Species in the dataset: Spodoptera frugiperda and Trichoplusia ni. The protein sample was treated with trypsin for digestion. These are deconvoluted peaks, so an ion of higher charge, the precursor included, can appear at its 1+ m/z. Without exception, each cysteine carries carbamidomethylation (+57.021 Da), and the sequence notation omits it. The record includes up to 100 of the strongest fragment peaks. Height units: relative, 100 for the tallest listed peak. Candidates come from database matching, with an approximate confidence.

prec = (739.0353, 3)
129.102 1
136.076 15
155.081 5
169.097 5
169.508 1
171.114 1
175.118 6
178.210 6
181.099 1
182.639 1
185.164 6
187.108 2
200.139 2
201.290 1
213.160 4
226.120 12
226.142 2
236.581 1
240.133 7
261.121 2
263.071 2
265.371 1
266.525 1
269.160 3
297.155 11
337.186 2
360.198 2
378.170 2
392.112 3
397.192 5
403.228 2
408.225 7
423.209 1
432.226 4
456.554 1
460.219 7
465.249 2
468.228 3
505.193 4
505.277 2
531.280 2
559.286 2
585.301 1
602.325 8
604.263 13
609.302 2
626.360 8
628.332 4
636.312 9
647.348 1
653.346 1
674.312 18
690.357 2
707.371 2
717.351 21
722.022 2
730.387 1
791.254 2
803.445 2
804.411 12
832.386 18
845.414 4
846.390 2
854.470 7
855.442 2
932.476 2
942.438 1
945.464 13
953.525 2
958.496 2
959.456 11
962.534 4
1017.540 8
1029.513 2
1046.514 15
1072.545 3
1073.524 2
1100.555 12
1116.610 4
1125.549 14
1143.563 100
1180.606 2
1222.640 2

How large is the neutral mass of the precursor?
2214.084 Da, which is the difference m/z − 1.00728 multiplied by 3.

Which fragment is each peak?
ion	m/z
y1 +R	175.118
y3 +LD	403.228
y5 +QA	602.325
y7 +DD	832.386
y8 +L	945.464
y9 +T	1046.514
y10 +P	1143.563
b2 +VI	213.160
b3 +M(+15.99)	360.198
b5 +DE	604.263
b6 +L	717.351
b7 +Q	845.414
b8 +N	959.456
b9 +L	1072.545
y5-NH3	585.301
y10-H2O	1125.549
b8-NH3	942.438
a2	185.164
internal M(+15.99)D	263.071
internal M(+15.99)DE	392.112

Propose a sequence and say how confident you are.
1) VIM(+15.99)DELQNLPTLDDQALDR (99%)